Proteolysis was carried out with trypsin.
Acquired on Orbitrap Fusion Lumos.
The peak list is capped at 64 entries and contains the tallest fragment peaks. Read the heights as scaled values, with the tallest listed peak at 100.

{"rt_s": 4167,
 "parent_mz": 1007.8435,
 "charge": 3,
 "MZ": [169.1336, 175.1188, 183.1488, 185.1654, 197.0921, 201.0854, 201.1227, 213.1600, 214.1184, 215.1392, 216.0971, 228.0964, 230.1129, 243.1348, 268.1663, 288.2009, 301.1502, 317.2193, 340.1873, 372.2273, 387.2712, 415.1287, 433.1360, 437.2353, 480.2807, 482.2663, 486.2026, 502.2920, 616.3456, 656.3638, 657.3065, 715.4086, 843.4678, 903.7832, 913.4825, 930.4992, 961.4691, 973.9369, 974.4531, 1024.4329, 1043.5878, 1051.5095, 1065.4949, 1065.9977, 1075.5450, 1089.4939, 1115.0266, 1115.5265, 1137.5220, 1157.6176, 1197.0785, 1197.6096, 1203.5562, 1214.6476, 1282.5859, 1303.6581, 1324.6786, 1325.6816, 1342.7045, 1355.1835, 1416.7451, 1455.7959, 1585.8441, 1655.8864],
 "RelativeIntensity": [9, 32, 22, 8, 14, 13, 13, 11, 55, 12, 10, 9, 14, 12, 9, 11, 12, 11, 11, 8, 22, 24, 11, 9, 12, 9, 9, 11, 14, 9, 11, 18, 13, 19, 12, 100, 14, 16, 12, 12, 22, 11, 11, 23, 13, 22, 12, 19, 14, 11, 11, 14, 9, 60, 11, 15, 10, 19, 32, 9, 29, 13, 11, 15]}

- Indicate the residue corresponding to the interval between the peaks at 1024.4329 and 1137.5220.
  The difference is 113.0891, which corresponds to leucine or isoleucine (L/I), residue mass 113.0841.

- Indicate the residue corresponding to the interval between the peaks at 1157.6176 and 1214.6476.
  gap=57.0300; residue=glycine (G); residue mass=57.0215

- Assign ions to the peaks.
  175.1188: y1, 185.1654: VI-28 internal, 201.0854: AE internal, 201.1227: IS internal, 213.1600: VI internal, 214.1184: VN internal, 215.1392: TL internal, 216.0971: SQ internal, 230.1129: TQ internal, 243.1348: y4-17^2, 288.2009: y2, 301.1502: TQA internal, 387.2712: y3, 415.1287: b4-18, 433.1360: b4, 502.2920: y4, 616.3456: y5, 715.4086: y6, 843.4678: y7, 913.4825: y8-17, 930.4992: y8, 1024.4329: b9, 1043.5878: y9, 1137.5220: b10, 1157.6176: y10, 1197.6096: y11-17, 1214.6476: y11, 1324.6786: y12-18, 1325.6816: y12-17, 1342.7045: y12, 1455.7959: y13, 1655.8864: y15

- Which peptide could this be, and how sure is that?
  EGMDVYDTLLTQAEIQGNISQVNDVIR
How sure: 90%

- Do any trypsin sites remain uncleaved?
  The peptide contains none.

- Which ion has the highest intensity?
  The peak at m/z 930.4992 comes from y8, that is, the last 8 residues (SQVNDVIR), charge 1+.

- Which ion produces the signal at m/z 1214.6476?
  The identity of the m/z 1214.6476 peak is y11: the last 11 residues (GNISQVNDVIR), charge 1+.